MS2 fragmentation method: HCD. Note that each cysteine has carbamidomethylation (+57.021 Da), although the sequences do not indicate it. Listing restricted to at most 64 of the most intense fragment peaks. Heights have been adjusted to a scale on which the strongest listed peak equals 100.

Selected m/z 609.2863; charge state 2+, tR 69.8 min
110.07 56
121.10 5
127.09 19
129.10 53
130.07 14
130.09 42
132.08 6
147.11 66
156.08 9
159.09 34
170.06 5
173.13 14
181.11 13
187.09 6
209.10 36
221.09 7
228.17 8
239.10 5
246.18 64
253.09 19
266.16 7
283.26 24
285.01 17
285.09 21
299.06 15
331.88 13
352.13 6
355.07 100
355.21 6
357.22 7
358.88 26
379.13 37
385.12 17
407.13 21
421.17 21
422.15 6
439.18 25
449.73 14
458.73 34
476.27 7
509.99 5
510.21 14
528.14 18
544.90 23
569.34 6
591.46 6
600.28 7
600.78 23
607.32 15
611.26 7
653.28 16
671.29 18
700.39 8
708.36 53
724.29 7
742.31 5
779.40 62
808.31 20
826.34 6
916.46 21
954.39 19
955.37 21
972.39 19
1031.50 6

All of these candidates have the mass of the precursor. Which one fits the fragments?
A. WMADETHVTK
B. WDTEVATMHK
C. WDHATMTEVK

Candidate C. For the b and y ions, the match counts are 2 for A, 4 for B and 13 for C.

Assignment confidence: 99%
Peaks accounted for: 147.11 [y1] | 246.18 [y2] | 779.40 [y7] | 110.07 [imm. H] | 129.10 [y1-H2O] | 708.36 [y6] | 130.09 [y1-NH3] | 209.10 [internal HA] | 458.73 [y8++] | 159.09 [imm. W] | 439.18 [b3] | 600.78 [precursor-NH3++] | 916.46 [y8] | 421.17 [b3-H2O] | 253.09 [internal DH] | 972.39 [b8] | 954.39 [b8-H2O] | 607.32 [y5] | 449.73 [y8-H2O++] | 510.21 [b4] | 181.11 [internal HA-CO] | 228.17 [y2-H2O] | 724.29 [b6-H2O] | 611.26 [b5] | 600.28 [precursor-H2O++] | 357.22 [y3-H2O] | 476.27 [y4] | 1031.50 [y9] | 742.31 [b6]